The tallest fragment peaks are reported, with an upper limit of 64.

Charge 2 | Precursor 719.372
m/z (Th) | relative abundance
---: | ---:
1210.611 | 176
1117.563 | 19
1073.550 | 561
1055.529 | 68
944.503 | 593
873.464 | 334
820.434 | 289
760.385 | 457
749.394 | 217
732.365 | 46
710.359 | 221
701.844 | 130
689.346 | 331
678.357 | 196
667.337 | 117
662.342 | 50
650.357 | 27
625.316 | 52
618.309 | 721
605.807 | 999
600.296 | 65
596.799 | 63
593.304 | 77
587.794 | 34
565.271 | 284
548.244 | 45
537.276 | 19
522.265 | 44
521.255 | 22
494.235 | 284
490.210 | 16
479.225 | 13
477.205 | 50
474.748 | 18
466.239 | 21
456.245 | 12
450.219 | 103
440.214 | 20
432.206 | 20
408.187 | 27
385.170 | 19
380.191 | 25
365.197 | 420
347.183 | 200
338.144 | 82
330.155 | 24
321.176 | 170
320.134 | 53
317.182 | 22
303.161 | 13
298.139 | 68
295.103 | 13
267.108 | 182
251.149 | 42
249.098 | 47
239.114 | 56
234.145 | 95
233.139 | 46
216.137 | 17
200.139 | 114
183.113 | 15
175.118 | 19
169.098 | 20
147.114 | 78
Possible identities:
1. NLHEALAAPAESSK (prob. 0.99)
Mods: none | Explained intensity: 92% | Bond coverage: 13 of 13 | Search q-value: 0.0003 | From protein: Protein METHYLENE BLUE SENSITIVITY 2 (MBS2, Q9FFD8) | Position in protein: 80-93 | Taxon: Arabidopsis thaliana | Observed mass: 1436.729 Da | Residues the ladder does not order: none
Marked peaks:
y1: 147.114
int AP: 169.098
a2: 200.139
y2-H2O: 216.137
y2: 234.145
int HE-CO: 239.114
int HE-H2O: 249.098
int LH: 251.149
int HE: 267.108
int PAE: 298.139
int HEA-H2O: 320.134
y3: 321.176
int HEA: 338.144
b3-H2O: 347.183
b3: 365.197
int LHE: 380.191
int PAES: 385.170
y4-H2O: 432.206
y4: 450.219
a4: 466.239
b4-NH3: 477.205
b4: 494.235
y5: 521.255
y11++: 537.276
b5-NH3: 548.244
b5: 565.271
y12-H2O++: 596.799
y6-H2O: 600.296
y12++: 605.807
y6: 618.309
a6: 650.357
y13++: 662.342
b6: 678.357
y7: 689.346
parent-H2O++: 710.359
b7-NH3: 732.365
b7: 749.394
y8: 760.385
b8: 820.434
y9: 873.464
y10: 944.503
y11-H2O: 1055.529
y11: 1073.550
b11: 1117.563
y12: 1210.611

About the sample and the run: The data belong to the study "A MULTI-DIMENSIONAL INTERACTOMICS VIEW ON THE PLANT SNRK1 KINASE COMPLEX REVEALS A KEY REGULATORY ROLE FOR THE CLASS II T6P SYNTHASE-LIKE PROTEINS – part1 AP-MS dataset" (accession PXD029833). Sample organism: Arabidopsis thaliana. Peptides were generated by digestion with trypsin.